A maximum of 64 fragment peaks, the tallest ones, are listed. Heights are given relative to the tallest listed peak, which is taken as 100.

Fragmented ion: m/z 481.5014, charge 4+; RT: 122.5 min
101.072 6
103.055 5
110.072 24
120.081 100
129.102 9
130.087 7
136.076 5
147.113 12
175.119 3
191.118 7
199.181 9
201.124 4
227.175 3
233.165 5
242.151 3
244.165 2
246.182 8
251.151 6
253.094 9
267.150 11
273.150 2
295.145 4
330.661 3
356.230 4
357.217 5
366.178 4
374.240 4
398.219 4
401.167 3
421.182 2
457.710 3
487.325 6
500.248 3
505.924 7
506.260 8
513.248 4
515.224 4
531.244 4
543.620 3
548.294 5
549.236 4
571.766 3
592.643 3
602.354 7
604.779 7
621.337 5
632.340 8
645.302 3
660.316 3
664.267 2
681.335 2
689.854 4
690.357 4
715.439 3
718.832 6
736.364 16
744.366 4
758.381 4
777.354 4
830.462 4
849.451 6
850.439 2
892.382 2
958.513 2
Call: FFLHDPAHQDLDIQVK [very high]
Formula: C89H131N23O25
Calculated mass: 1921.9686 Da
Error: +4.1 ppm
Precursor neutral mass: 1921.976 Da
Order not shown by the fragments: P6-A7
Peak annotations: 101.072 imm(Q); 110.072 imm(H); 120.081 imm(F); 129.102 y1-H2O; 130.087 y1-NH3; 147.113 y1; 242.151 int(IQ); 244.165 y4^2+; 246.182 y2; 251.151 int(LH); 253.094 int(HD); 267.150 a2; 273.150 b4^2+; 295.145 b2; 330.661 b5^2+; 356.230 y3-H2O; 357.217 y3-NH3; 366.178 int(LHD); 374.240 y3; 398.219 int(FLH); 421.182 int(HDPA); 487.325 y4; 505.924 y13^3+; 506.260 y13^3+ iso1; 513.248 int(FLHD); 543.620 y14^3+; 548.294 y9^2+; 592.643 y15^3+; 602.354 y5; 604.779 b10^2+; 632.340 y11^2+; 660.316 b5; 681.335 y12-NH3^2+; 689.854 y12^2+; 690.357 y12^2+ iso1; 715.439 y6; 718.832 b12^2+; 758.381 y13^2+; 830.462 y7; 958.513 y8

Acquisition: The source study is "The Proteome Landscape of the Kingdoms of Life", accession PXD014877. Protein digestion was performed with trypsin. Mass spectrometer: Q Exactive. Fragmentation method: HCD.